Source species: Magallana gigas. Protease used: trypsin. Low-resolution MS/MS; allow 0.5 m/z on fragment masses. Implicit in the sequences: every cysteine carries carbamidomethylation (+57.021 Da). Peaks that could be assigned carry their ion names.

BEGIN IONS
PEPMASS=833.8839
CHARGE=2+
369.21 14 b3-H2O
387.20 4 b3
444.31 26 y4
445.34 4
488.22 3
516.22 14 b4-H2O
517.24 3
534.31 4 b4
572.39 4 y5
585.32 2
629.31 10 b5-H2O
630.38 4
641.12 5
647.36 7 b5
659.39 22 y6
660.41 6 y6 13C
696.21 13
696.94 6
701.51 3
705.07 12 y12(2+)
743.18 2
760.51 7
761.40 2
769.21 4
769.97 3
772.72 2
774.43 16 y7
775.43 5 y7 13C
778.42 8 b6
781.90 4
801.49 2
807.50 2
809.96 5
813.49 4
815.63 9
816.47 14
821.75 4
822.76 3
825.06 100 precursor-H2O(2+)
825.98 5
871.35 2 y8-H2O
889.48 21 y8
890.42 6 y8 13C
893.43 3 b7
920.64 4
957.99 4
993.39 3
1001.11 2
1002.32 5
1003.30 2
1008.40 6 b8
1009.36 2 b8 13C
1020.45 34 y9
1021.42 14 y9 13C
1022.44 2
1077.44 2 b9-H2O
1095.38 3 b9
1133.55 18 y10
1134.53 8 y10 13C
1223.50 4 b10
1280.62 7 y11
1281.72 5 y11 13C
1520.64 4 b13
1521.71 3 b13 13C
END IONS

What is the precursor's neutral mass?
1665.753 Da, where the mass equals 2 times (m/z − 1.00728).

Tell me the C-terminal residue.
Lysine (K)

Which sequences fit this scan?
EEQFLMDDSKPAEK
Assignment confidence: confident

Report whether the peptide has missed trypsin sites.
No missed cleavages.